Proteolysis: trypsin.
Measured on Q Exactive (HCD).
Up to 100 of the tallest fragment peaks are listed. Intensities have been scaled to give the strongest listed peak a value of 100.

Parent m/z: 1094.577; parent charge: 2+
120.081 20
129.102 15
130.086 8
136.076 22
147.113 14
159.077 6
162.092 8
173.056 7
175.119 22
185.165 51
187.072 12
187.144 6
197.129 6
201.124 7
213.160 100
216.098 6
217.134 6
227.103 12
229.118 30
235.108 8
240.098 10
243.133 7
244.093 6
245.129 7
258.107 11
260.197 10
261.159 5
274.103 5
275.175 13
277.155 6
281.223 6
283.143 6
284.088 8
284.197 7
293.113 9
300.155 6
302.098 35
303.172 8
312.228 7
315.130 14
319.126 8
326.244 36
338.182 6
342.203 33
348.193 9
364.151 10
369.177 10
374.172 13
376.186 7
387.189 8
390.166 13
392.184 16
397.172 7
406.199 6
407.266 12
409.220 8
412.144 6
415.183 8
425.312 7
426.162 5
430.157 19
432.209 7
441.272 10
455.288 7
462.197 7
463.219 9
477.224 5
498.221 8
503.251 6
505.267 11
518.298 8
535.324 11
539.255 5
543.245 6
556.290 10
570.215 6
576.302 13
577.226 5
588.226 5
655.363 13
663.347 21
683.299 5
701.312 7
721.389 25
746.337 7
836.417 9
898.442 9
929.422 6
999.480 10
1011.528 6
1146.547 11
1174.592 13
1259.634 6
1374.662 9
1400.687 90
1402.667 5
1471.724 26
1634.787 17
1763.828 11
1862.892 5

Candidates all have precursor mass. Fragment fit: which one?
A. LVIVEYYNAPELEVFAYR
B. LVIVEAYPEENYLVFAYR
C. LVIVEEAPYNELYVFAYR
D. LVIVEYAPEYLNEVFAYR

D
Matched fragment ions of the b and y series: 12 for A, 13 for B, 12 for C and 16 for D.

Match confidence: 0.99
Annotated peaks: 120.081 -> imm. F, 136.076 -> imm. Y, 175.119 -> y1, 185.165 -> a2, 213.160 -> b2, 312.228 -> int. VIV, 326.244 -> b3, 338.182 -> y2, 342.203 -> int. IVE, 364.151 -> int. EYA, 374.172 -> int. VEY-H2O, 376.186 -> int. EVF, 390.166 -> int. PEY, 392.184 -> int. VEY, 406.199 -> int. EYL, 409.220 -> y3, 425.312 -> b4, 441.272 -> int. VIVE, 463.219 -> int. VEYA, 503.251 -> int. PEYL, 505.267 -> int. IVEY, 556.290 -> y4, 655.363 -> y5, 746.337 -> int. PEYLNE, 898.442 -> y7, 1011.528 -> y8, 1174.592 -> y9, 1400.687 -> y11, 1471.724 -> y12, 1634.787 -> y13, 1763.828 -> y14, 1862.892 -> y15